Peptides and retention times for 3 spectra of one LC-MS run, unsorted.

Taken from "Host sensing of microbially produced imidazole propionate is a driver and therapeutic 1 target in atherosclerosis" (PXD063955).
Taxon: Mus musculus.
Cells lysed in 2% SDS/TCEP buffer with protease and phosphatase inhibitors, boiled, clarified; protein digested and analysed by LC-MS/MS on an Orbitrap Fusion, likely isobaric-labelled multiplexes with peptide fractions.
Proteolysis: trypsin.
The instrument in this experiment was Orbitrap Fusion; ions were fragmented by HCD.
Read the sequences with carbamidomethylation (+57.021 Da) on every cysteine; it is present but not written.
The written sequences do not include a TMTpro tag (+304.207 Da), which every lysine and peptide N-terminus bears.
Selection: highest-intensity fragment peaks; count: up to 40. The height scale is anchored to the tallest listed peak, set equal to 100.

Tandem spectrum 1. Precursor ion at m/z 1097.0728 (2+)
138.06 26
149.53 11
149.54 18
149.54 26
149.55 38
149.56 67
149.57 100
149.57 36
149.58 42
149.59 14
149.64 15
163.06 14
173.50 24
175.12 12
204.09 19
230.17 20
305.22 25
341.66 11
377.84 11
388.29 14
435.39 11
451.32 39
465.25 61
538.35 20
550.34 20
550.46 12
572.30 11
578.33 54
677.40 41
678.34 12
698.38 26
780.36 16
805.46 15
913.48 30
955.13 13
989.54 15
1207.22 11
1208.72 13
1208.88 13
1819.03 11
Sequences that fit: {"CIVQTTSWSQCSK": "confident, 99%"}
Marked peaks:
138.06 26 unassigned
149.53 11 unassigned
149.54 18 unassigned
149.54 26 unassigned
149.55 38 unassigned
149.56 67 unassigned
149.57 100 unassigned
149.57 36 unassigned
149.58 42 unassigned
149.59 14 unassigned
149.64 15 unassigned
163.06 14 unassigned
173.50 24 unassigned
175.12 12 unassigned
204.09 19 unassigned
230.17 20 unassigned
305.22 25 cleaved tag
341.66 11 unassigned
377.84 11 unassigned
388.29 14 unassigned
435.39 11 unassigned
451.32 39 y1
465.25 61 b1
538.35 20 y2
550.34 20 a2
550.46 12 unassigned
572.30 11 unassigned
578.33 54 b2
677.40 41 b3
678.34 12 unassigned
698.38 26 y3
780.36 16 unassigned
805.46 15 b4
913.48 30 y5
955.13 13 unassigned
989.54 15 b6-H2O
1207.22 11 unassigned
1208.72 13 unassigned
1208.88 13 unassigned
1819.03 11 unassigned
RT: 137.4 min

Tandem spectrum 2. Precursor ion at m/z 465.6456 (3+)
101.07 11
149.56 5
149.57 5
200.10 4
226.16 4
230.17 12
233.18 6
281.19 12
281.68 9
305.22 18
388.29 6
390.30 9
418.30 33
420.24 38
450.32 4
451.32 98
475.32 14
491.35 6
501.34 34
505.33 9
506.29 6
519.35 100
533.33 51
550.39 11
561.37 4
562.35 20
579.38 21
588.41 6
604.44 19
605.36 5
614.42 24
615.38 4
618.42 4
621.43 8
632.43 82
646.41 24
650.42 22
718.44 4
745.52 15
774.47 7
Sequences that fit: {"LTIIAQK": "confident, 98%"}
Marked peaks:
101.07 11 immonium Q
149.56 5 unassigned
149.57 5 unassigned
200.10 4 int AQ
226.16 4 y1++
230.17 12 unassigned
233.18 6 unassigned
281.19 12 unassigned
281.68 9 y2-NH3++
305.22 18 cleaved tag
388.29 6 unassigned
390.30 9 a1
418.30 33 b1
420.24 38 unassigned
450.32 4 unassigned
451.32 98 y1
475.32 14 unassigned
491.35 6 a2
501.34 34 b2-H2O
505.33 9 unassigned
506.29 6 unassigned
519.35 100 b2
533.33 51 unassigned
550.39 11 unassigned
561.37 4 y2-H2O
562.35 20 y2-NH3
579.38 21 y2
588.41 6 unassigned
604.44 19 a3
605.36 5 unassigned
614.42 24 b3-H2O
615.38 4 unassigned
618.42 4 unassigned
621.43 8 unassigned
632.43 82 b3
646.41 24 unassigned
650.42 22 y3
718.44 4 unassigned
745.52 15 b4
774.47 7 unassigned
RT: 167.3 min

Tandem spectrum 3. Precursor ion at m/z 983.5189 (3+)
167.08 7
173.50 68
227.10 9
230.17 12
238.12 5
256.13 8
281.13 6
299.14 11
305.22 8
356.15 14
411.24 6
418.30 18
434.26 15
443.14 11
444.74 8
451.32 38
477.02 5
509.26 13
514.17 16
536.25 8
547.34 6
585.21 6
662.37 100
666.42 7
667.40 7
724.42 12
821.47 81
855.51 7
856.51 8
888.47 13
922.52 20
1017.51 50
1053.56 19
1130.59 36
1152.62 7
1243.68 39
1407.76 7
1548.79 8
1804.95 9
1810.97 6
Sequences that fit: {"ELDPEEILPSNPSAVMTPGSEK": "confident, 99%"}
Marked peaks:
167.08 7 unassigned
173.50 68 unassigned
227.10 9 int PE
230.17 12 unassigned
238.12 5 int PSA-H2O
256.13 8 int PSA
281.13 6 int PSN-H2O
299.14 11 int PSN
305.22 8 cleaved tag
356.15 14 int PEE
411.24 6 y5++
418.30 18 unassigned
434.26 15 b1
443.14 11 unassigned
444.74 8 unassigned
451.32 38 y1
477.02 5 unassigned
509.26 13 unassigned
514.17 16 unassigned
536.25 8 unassigned
547.34 6 b2
585.21 6 unassigned
662.37 100 b3
666.42 7 unassigned
667.40 7 y3
724.42 12 y4
821.47 81 y5
855.51 7 unassigned
856.51 8 unassigned
888.47 13 b5
922.52 20 y6
1017.51 50 b6
1053.56 19 y7
1130.59 36 b7
1152.62 7 y8
1243.68 39 b8
1407.76 7 y11
1548.79 8 unassigned
1804.95 9 unassigned
1810.97 6 unassigned
RT: 274.9 min